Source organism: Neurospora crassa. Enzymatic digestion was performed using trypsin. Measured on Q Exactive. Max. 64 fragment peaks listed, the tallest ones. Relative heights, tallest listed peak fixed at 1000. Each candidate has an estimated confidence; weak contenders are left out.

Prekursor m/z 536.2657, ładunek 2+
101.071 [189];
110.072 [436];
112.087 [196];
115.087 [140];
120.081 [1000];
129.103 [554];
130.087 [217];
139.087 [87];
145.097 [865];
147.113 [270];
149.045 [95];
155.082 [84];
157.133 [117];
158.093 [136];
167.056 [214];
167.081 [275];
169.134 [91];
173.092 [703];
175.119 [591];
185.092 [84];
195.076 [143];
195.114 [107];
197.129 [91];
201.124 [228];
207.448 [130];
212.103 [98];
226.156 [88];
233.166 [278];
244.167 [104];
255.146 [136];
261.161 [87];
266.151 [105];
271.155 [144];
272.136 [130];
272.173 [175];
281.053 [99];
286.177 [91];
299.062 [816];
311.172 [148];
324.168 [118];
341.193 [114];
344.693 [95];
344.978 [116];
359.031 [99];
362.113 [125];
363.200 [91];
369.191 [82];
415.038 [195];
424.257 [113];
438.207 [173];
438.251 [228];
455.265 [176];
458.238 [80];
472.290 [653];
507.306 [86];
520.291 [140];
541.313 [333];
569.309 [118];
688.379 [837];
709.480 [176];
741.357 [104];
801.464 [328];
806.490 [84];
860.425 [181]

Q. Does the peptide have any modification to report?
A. Reportable modification: yes; phosphorylation on S5.

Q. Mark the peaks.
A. 120.08 immonium F | 145.10 a2 | 688.38 y6-H3PO4 | 173.09 b2 | 472.29 y4 | 175.12 y1 | 541.31 y5-H3PO4 | 801.46 y7-H3PO4 | 233.17 internal-LF-CO | 167.08 internal-PS-H2O | 201.12 internal-SL | 112.09 immonium R-NH3 | 455.27 y4-NH3 | 271.16 y5-H3PO4²⁺ | 158.09 y1-NH3 | 344.69 y6-H3PO4²⁺ | 286.18 b3 | 261.16 internal-LF | 185.09 internal-PS | 155.08 b2-H2O

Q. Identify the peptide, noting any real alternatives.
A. TALFS[Phospho]PSLR, confident

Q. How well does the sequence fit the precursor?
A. m/z (calc) = 536.2654; error = +0.6 ppm.

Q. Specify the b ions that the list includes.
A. b2 and b3.

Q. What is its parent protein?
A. Integral membrane channel protein (NCU08283, Q7S8B0), residues 671 to 679.